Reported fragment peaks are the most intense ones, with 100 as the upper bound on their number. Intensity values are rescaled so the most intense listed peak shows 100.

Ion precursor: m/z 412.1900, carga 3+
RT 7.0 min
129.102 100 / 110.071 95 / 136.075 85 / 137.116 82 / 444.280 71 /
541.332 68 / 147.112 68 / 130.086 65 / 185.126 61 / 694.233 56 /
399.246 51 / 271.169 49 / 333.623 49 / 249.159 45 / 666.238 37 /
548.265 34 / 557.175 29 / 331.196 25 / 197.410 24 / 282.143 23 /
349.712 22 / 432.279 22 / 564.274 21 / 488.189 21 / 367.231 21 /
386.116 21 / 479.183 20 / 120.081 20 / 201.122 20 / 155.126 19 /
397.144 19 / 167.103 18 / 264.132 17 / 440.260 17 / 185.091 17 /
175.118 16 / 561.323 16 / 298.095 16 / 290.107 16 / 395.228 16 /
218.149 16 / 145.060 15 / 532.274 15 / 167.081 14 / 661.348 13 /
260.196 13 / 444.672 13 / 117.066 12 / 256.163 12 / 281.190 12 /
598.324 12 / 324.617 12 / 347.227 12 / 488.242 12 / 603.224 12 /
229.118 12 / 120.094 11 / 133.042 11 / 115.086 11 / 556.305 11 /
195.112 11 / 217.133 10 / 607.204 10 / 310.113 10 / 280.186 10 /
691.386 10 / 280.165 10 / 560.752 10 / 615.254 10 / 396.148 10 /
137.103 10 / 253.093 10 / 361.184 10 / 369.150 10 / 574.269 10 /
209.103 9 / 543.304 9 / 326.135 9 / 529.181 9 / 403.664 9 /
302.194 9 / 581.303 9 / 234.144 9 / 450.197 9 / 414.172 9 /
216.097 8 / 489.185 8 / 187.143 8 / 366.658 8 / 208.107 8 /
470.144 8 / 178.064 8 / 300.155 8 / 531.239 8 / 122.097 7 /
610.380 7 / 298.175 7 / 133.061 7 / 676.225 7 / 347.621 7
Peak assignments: [(110.071, "immonium H"), (117.066, "a2"), (129.102, "y1-H2O"), (130.086, "y1-NH3"), (133.042, "immonium C(cam)"), (145.060, "b2"), (147.112, "y1"), (260.196, "y2"), (264.132, "int PPS-H2O"), (271.169, "y5 2+"), (280.165, "int PSI-H2O"), (282.143, "int PPS"), (298.175, "int PSI"), (310.113, "int GDH"), (347.227, "y3"), (347.621, "b6 2+"), (369.150, "a4"), (395.228, "int PPSI"), (396.148, "b7 2+"), (397.144, "b4"), (444.280, "y4"), (444.672, "b8 2+"), (470.144, "int GDHC[Carbamidomethyl]"), (479.183, "b9-H2O 2+"), (488.189, "b9 2+"), (488.242, "y8 2+"), (529.181, "a5"), (541.332, "y5"), (557.175, "b5"), (574.269, "y10 2+"), (666.238, "a6"), (676.225, "b6-H2O"), (694.233, "b6")]
Putative IDs: {"SGDHC[Carbamidomethyl]HPPSIK": "99%"}
PTMs: carbamidomethylation on C5
Formula: C51H79N17O17S
Error: -6.4 ppm
Matched intensity: 44%
Protein: Transcription factor 20 (TCF20, Q9UGU0)
Residues: 947-957
Protein's organism: Homo sapiens

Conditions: Taxonomy: Homo sapiens. The sample: strain: HEK293; material: cells; extract: total proteome; method: SILAC labelling; fraction: 11. The proteins were cleaved with trypsin. Acquired with HCD fragmentation.